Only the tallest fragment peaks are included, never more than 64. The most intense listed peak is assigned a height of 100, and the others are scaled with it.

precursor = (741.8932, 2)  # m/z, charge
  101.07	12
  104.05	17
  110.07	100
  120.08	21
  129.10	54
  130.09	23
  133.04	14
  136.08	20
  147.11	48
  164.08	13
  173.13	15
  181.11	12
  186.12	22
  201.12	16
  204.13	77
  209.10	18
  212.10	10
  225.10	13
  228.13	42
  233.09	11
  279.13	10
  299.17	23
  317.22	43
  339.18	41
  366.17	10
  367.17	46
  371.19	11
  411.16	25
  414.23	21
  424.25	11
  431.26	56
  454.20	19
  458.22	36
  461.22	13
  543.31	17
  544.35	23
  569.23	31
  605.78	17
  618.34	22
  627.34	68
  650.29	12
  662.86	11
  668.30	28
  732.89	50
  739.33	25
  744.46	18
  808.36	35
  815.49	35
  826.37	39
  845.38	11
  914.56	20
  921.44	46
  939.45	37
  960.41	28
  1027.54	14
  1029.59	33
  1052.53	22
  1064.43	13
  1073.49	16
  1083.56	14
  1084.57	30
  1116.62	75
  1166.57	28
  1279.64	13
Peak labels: [(147.11, "y1"), (204.13, "y2"), (317.22, "y3"), (431.26, "y4"), (744.46, "y7"), (815.49, "y8"), (914.56, "y9"), (1029.59, "y10"), (1116.62, "y11"), (627.34, "y12^2"), (662.86, "y13^2"), (367.17, "b4"), (454.20, "b5"), (569.23, "b6"), (668.30, "b7"), (739.33, "b8"), (826.37, "b9"), (939.45, "b10"), (1052.53, "b11"), (1166.57, "b12"), (129.10, "y1-H2O"), (130.09, "y1-NH3"), (186.12, "y2-H2O"), (414.23, "y4-NH3"), (618.34, "y12-H2O^2"), (212.10, "b3-H2O"), (650.29, "b7-H2O"), (808.36, "b9-H2O"), (921.44, "b10-H2O"), (461.22, "b10-H2O^2"), (339.18, "a4"), (732.89, "precursor-H2O^2"), (173.13, "int(SI-CO)"), (181.11, "int(AH-CO)"), (201.12, "int(SI)"), (209.10, "int(AH)"), (225.10, "int(HS)"), (228.13, "int(IN)"), (411.16, "int(AHSD)"), (110.07, "immonium H")]
Top candidate: ASAHSDVASIINLGK
Est. probability: 99%
Other contenders: nothing close
Formula: C63H107N19O22 | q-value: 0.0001 | Protein match: Carboxypeptidase B-like (LOC116306475, A0A6P8IYZ4) | Specificity: one end was not made by the enzyme

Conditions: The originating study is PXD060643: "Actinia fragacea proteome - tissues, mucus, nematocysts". The sample comes from Actinia fragacea. Sample conditions: extract: SDT buffer protein extract, trypsin digest. Proteolysis: trypsin. Spectra were recorded on Q Exactive HF using HCD fragmentation.